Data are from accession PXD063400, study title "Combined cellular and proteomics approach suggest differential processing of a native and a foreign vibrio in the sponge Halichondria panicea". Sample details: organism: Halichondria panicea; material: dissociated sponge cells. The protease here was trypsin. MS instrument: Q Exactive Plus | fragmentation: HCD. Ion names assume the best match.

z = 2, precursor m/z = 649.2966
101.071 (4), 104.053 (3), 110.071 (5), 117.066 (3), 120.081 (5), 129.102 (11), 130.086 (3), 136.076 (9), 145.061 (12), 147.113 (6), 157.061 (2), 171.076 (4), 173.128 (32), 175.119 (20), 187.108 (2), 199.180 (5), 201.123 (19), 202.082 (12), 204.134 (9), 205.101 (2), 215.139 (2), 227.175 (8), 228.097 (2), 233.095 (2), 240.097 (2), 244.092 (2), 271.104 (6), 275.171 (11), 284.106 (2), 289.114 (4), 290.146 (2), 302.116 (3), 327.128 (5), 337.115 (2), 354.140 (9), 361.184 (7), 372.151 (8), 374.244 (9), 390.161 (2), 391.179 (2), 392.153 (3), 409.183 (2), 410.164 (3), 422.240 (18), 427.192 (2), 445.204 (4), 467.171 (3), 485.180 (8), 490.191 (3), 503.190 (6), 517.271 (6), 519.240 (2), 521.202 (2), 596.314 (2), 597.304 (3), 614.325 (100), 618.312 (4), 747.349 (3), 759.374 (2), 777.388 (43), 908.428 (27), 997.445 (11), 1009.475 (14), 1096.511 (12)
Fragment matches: 175.119 y1+, 290.146 y2+, 517.271 y5+, 777.388 y7+, 908.428 y8+, 1009.475 y9+, 1096.511 y10+, 145.061 b2+, 202.082 b3+, 289.114 b4+, 390.161 b5+, 521.202 b6+, 759.374 y7-H2O+, 271.104 b4-H2O+, 372.151 b5-H2O+, 503.190 b6-H2O+, 117.066 a2+, 104.053 Imm-M, 120.081 Imm-F
Best candidate: SGGSTMFP(+15.99)GLGDR (uncertain, 55%); alternatively SGGSTM(+15.99)FPGLGDR (uncertain, 40%)
The doubt is over which residue is modified.
Observed mass: 1296.579 Da